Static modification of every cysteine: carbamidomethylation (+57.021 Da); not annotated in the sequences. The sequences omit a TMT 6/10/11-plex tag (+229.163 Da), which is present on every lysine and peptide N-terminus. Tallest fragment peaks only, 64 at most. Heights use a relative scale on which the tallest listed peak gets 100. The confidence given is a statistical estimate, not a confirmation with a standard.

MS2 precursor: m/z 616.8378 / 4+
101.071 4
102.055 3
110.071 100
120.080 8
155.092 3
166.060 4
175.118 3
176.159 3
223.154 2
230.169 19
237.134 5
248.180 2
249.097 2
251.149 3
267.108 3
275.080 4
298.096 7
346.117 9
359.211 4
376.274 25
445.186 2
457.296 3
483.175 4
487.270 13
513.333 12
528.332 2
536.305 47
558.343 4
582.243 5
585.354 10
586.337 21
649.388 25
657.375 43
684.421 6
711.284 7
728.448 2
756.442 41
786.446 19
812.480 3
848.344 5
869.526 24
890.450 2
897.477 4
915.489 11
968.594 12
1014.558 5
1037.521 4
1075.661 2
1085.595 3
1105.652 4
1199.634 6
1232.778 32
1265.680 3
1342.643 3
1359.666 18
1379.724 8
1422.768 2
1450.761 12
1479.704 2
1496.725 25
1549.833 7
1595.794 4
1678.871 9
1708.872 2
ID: EQVAVLVHCNAVEHLCK (0.99)
PTMs: only the fixed ones | Molecular formula: C101[13C]8H180N28[15N]2O30S2 | Precursor mass error: +3.6 ppm | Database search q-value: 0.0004 | Protein: Uncharacterized protein (NEMVEDRAFT_v1g488, A7T4F4) | Position in protein: 291-307 | Measured neutral mass: 2463.322 Da | Residues the ladder does not order: none
Identified fragments: {"imm Q": 101.07, "imm E": 102.06, "imm H": 110.07, "internal HL-CO": 223.15, "tag ion": 230.17, "internal VH": 237.13, "internal EH-H2O": 249.10, "internal HL": 251.15, "internal EH": 267.11, "internal CN": 275.08, "internal HC": 298.10, "internal CNA": 346.12, "b1": 359.21, "y1": 376.27, "internal CNAV": 445.19, "internal HCNA": 483.18, "b2": 487.27, "y2": 536.31, "a3": 558.34, "b3": 586.34, "y3": 649.39, "b4": 657.38, "a5": 728.45, "b5": 756.44, "y4": 786.45, "b6": 869.53, "y5-H2O": 897.48, "y5": 915.49, "b7": 968.59, "y6": 1014.56, "y7": 1085.60, "b8": 1105.65, "y8": 1199.63, "b9": 1265.68, "y9-NH3": 1342.64, "y9": 1359.67, "b10": 1379.72, "a11": 1422.77, "b11": 1450.76, "y10-NH3": 1479.70, "y10": 1496.73, "b12": 1549.83, "y11": 1595.79, "b13": 1678.87, "y12": 1708.87}

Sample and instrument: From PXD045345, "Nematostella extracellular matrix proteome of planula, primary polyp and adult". Organism(s): Nematostella vectensis. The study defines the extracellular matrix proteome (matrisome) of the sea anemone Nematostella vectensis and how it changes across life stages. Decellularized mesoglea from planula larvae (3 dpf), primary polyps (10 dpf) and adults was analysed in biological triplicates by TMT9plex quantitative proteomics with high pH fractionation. Sample conditions: material: decellularized mesoglea (extracellular matrix). The enzyme used for digestion was trypsin. Note that the instrument was Q Exactive.